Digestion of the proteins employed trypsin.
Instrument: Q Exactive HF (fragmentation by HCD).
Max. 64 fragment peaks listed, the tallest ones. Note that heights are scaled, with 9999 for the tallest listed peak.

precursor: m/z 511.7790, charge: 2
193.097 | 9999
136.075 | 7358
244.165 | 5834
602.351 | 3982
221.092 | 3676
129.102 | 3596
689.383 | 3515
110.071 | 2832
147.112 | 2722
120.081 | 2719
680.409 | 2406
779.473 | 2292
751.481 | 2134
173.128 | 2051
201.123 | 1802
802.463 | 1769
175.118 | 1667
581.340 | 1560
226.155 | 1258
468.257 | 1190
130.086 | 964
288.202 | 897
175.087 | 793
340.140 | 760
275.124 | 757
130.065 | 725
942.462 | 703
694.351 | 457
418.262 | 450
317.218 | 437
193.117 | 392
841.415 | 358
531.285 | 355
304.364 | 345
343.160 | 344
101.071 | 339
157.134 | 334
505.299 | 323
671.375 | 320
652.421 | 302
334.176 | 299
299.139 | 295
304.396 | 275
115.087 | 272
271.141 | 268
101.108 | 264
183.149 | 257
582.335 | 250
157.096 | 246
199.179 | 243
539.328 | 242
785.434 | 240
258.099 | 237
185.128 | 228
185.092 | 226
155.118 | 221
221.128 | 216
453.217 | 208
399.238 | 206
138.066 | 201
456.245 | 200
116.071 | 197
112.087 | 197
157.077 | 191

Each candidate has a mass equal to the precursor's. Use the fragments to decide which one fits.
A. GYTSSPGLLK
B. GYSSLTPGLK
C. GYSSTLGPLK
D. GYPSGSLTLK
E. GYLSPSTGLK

E. Matched b and y ions per candidate: 3 for A, 4 for B, 3 for C, 3 for D and 9 for E.

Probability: 0.99
Peak annotations:
- 101.11: immonium K
- 129.10: y1-H2O
- 130.09: y1-NH3
- 136.08: immonium Y
- 147.11: y1
- 157.10: internal SP-CO
- 173.13: internal LS-CO
- 185.09: internal SP
- 193.10: a2
- 201.12: internal LS
- 221.09: b2
- 317.22: y3
- 334.18: b3
- 343.16: internal PSTG
- 418.26: y4
- 456.25: internal PSTGL
- 505.30: y5
- 602.35: y6
- 671.38: y7-H2O
- 689.38: y7
- 785.43: y8-NH3
- 802.46: y8